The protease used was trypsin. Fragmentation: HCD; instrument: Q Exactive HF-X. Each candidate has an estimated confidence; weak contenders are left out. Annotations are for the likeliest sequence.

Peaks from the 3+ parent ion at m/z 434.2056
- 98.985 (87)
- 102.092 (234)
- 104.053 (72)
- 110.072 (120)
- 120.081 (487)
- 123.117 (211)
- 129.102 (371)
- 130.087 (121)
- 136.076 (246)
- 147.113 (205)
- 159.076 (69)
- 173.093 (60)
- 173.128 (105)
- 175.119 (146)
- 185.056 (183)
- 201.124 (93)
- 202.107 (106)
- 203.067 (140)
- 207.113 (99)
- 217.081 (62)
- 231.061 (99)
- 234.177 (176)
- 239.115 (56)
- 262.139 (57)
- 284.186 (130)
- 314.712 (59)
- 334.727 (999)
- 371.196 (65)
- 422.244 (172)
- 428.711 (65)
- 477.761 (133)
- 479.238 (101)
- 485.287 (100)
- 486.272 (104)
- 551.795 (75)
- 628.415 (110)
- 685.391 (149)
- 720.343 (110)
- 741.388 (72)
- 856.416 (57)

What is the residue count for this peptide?
Length: 12 residues.

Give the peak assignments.
110.072: immonium H
129.102: y1-H2O
130.087: y1-NH3
147.113: y1
203.067: a2
231.061: b2
262.139: y2
371.196: y7^2
428.711: y8^2
479.238: y9^2
741.388: y7
856.416: y8

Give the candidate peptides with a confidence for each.
1) DDLTDSGHVVDK: high, 99%

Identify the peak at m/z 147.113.
The ion at m/z 147.113 is y1, corresponding to the last residue (K), charge 1+.

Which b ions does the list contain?
b2.

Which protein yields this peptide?
6-phosphogluconate dehydrogenase, decarboxylating (Esi_0159_0020, D7FLC9), residues 253 to 264.